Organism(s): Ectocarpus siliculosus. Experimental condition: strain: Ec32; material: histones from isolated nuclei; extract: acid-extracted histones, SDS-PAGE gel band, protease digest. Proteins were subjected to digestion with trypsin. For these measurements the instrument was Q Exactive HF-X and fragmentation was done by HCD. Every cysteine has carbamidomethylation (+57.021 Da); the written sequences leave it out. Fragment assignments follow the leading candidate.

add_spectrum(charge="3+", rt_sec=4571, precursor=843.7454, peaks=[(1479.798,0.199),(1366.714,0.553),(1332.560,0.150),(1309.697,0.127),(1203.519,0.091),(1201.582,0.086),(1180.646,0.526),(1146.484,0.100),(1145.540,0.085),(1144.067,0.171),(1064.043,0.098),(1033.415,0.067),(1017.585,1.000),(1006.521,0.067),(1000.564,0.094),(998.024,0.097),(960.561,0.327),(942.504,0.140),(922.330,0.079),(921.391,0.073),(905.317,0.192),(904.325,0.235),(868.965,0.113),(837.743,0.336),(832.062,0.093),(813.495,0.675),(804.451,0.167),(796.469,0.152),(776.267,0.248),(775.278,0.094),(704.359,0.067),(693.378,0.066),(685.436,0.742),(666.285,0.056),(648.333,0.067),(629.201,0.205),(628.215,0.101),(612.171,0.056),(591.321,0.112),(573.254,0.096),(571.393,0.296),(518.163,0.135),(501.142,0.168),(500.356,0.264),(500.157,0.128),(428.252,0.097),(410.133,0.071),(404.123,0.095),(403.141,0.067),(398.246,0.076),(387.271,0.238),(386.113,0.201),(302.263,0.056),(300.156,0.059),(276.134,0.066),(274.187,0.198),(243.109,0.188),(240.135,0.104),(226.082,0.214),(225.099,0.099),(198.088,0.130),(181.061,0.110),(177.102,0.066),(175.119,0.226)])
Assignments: 1017.585 -> y9 | 685.436 -> y6 | 813.495 -> y7 | 1366.714 -> y12 | 1180.646 -> y10 | 837.743 -> precursor-H2O(3+) | 960.561 -> y8 | 571.393 -> y5 | 500.356 -> y4 | 776.267 -> b6-NH3 | 387.271 -> y3 | 904.325 -> b7-H2O | 175.119 -> y1 | 226.082 -> b2-NH3 | 629.201 -> b5-NH3 | 386.113 -> b3-NH3 | 1479.798 -> y13 | 274.187 -> y2 | 905.317 -> b7-NH3 | 243.109 -> b2 | 1144.067 -> y19(2+) | 501.142 -> b4-NH3 | 804.451 -> y14(2+) | 796.469 -> y7-NH3 | 1332.560 -> b11-NH3 | 942.504 -> y16(2+) | 518.163 -> b4 | 500.157 -> b4-H2O | 1309.697 -> y11 | 868.965 -> y15(2+) | 628.215 -> b5-H2O | 1146.484 -> b9-NH3 | 225.099 -> b2-H2O | 1064.043 -> y18(2+) | 998.024 -> y17-NH3(2+) | 428.252 -> int. EKLG | 573.254 -> b9-H2O(2+) | 404.123 -> int. CDQ | 1000.564 -> y9-NH3 | 775.278 -> b6-H2O | 1203.519 -> b10-NH3 | 922.330 -> b7 | 1033.415 -> b8-NH3 | 403.141 -> b3 | 276.134 -> int. QF | 300.156 -> int. LGE | 666.285 -> b11-H2O(2+)
Match: QNCDQFEKLGEYGFQNALIVR
Match confidence: 0.99
Elemental formula: C111H169N31O35S
Mass error: +1.0 ppm
Protein's organism: Bos taurus
Precursor neutral mass: 2528.214 Da
Residues whose order the peaks leave open: Q1-N2